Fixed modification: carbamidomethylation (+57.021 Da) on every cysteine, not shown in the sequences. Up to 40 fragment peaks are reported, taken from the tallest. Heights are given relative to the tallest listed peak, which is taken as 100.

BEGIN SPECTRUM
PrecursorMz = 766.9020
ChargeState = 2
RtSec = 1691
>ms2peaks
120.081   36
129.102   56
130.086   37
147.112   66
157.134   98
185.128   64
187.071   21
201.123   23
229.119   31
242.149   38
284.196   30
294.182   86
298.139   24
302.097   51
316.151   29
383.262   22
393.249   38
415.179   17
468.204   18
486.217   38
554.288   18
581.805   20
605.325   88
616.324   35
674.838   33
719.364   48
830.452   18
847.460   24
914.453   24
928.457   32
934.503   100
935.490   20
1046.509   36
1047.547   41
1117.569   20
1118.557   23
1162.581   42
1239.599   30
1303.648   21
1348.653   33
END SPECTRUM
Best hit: ALGEDISKNPDVFK
Certainty: high, 99%
Mods: none; Monoisotopic mass: 1531.7882 Da; Explained intensity: 81%; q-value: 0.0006; From protein: Cna protein B-type domain protein (HMP0721_0591, E6MF08); Protein positions: 71-84; Organism: Pseudoramibacter alactolyticus; Order not shown by the fragments: A1-L2, P10-D11
Marked peaks:
120.081  F immonium
129.102  y(1)-18
130.086  y(1)-17
147.112  y(1)
157.134  a(2)
185.128  b(2)
187.071  int GE
201.123  int IS
229.119  int DI
242.149  b(3)
294.182  y(2)
298.139  int DIS-18
302.097  int GED
316.151  int DIS
393.249  y(3)
415.179  int LGED
468.204  b(5)-18
486.217  b(5)
581.805  y(10)^2+
605.325  y(5)
674.838  y(12)^2+
719.364  y(6)
830.452  y(7)-17
847.460  y(7)
928.457  b(9)
934.503  y(8)
1162.581  y(10)
1239.599  b(12)
1348.653  y(12)

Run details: The study's record names Anaerostipes caccae and Pseudoramibacter alactolyticus. Experimental condition: material: cells; time: mid-exponential phase. The proteins underwent trypsin digestion. How were the spectra acquired? On Q Exactive, using HCD.